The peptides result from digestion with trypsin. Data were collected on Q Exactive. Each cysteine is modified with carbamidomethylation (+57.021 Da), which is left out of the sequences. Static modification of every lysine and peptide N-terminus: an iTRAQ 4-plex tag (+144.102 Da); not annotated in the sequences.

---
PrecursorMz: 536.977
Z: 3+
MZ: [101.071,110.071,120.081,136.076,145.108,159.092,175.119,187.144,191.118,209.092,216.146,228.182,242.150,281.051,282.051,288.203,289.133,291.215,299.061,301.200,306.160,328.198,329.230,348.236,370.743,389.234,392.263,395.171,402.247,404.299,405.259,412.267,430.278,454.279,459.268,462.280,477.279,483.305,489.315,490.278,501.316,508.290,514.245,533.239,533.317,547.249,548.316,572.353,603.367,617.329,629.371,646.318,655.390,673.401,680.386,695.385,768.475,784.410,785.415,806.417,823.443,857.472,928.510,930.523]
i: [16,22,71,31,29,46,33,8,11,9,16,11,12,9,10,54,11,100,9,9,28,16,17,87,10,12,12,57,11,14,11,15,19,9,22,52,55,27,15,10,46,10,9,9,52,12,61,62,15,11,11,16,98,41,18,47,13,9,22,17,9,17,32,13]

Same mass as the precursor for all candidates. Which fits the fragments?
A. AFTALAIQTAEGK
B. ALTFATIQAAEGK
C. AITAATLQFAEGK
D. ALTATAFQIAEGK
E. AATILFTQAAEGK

The answer is AITAATLQFAEGK, option C. Series b and y, matched ions: 5 for A, 7 for B, 12 for C, 9 for D and 6 for E.

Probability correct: 99%
Annotated peaks: y1 at 291.215, b6-H2O at 655.390, y2 at 348.236, imm. F at 120.081, b5 at 572.353, y4 at 548.316, y3 at 477.279, y5 at 695.385, b4 at 501.316, b6 at 673.401, whole tag at 145.108, b4-H2O at 483.305, y3-H2O at 459.268, b3 at 430.278, y6-NH3 at 806.417, b2 at 329.230, imm. Q at 101.071, b1 at 216.146, b3-H2O at 412.267, b7-H2O at 768.475, int LQ at 242.150, y6 at 823.443